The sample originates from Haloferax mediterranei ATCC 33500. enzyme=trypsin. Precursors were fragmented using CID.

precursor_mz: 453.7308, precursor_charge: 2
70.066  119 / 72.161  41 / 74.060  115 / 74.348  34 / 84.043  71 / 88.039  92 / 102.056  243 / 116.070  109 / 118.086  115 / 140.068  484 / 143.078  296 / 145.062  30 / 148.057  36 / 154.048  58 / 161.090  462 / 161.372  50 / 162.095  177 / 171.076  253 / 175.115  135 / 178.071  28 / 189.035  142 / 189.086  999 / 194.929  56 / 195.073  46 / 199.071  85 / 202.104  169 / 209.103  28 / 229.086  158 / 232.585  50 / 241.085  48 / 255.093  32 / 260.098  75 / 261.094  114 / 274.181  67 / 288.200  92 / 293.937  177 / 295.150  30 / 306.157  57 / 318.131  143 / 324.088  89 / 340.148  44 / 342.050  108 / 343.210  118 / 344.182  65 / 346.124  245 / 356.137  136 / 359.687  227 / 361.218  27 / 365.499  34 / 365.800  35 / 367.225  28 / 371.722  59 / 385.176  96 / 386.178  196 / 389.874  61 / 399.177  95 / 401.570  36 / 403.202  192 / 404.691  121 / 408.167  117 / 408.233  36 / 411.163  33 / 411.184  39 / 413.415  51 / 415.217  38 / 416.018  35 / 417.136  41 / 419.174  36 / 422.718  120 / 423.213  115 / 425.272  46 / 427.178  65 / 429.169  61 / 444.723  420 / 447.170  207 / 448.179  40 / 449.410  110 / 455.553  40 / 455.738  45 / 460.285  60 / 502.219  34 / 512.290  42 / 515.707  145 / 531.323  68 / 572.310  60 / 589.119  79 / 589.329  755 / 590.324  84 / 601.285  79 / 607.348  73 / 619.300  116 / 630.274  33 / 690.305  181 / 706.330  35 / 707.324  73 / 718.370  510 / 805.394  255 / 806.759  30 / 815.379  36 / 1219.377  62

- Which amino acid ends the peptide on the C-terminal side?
  Valine, V.

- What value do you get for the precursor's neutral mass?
  905.447 Da, from (m/z − 1.00728) × 2.

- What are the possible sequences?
  - TSEEVSRV, high

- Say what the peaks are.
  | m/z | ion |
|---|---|
| 74.060 | a(1) |
| 84.043 | imm. E-H2O |
| 102.056 | imm. E |
| 118.086 | y(1) |
| 161.090 | a(2) |
| 171.076 | b(2)-H2O |
| 189.086 | b(2) |
| 274.181 | y(2) |
| 318.131 | b(3) |
| 343.210 | y(3)-H2O |
| 346.124 | internal-SEE |
| 359.687 | y(6)++ |
| 361.218 | y(3) |
| 386.178 | b(7)-H2O++ |
| 403.202 | y(7)++ |
| 419.174 | a(4) |
| 444.723 | prec-H2O++ |
| 447.170 | b(4) |
| 460.285 | y(4) |
| 589.329 | y(5) |
| 718.370 | y(6) |
| 805.394 | y(7) |

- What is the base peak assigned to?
  m/z 189.086 is b(2): the first 2 residues (TS), charge 1+.

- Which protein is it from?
  Na+/H+ antiporter (nhaC1, I3R4L8), residues 509 to 516.